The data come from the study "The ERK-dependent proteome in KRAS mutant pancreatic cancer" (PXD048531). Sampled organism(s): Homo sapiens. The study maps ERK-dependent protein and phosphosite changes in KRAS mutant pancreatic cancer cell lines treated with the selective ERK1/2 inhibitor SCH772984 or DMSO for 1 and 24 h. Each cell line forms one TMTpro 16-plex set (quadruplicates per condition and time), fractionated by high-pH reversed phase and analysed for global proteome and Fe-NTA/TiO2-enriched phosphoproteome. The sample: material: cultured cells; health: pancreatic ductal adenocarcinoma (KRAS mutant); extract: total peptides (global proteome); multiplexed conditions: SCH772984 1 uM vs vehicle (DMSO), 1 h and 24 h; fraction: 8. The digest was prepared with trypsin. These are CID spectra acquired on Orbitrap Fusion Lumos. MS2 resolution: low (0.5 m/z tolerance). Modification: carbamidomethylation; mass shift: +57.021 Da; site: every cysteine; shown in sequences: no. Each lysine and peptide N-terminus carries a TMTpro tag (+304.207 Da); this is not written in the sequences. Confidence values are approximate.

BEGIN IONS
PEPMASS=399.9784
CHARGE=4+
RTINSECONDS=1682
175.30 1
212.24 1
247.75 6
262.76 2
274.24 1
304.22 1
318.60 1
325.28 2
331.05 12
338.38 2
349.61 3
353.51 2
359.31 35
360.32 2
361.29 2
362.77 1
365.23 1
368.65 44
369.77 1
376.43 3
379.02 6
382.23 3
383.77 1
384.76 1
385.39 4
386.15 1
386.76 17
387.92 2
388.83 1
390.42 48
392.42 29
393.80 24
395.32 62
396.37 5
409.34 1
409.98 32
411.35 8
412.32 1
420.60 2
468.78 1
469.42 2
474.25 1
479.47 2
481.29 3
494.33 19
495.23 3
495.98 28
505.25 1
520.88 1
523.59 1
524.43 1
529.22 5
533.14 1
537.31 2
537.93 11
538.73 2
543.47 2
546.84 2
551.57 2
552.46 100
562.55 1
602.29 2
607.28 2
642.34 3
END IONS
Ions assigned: 338.38 = y2 +YR | 395.32 = y3 +G | 494.33 = y4 +V | 607.28 = y5 +I | 409.98 = y7²⁺ +PN | 546.84 = y9²⁺ +HH | 392.42 = b1 +S | 642.34 = b3 +LH | 390.42 = b4²⁺ +H | 495.98 = b6²⁺ +PN | 331.05 = b6³⁺ | 552.46 = b7²⁺ +I | 368.65 = b7³⁺ | 396.37 = y3 isotope | 495.23 = y4 isotope
ID: SLHHPNIVGYR [near certain, 99%]
Explained intensity: 68%
Bonds covered: 8 of 10
From protein: Lymphokine-activated killer T-cell-originated protein kinase (PBK, Q96KB5)
Residues: 91-101
Organism: Homo sapiens
Residues whose order the peaks leave open: P5-N6, Y10-R11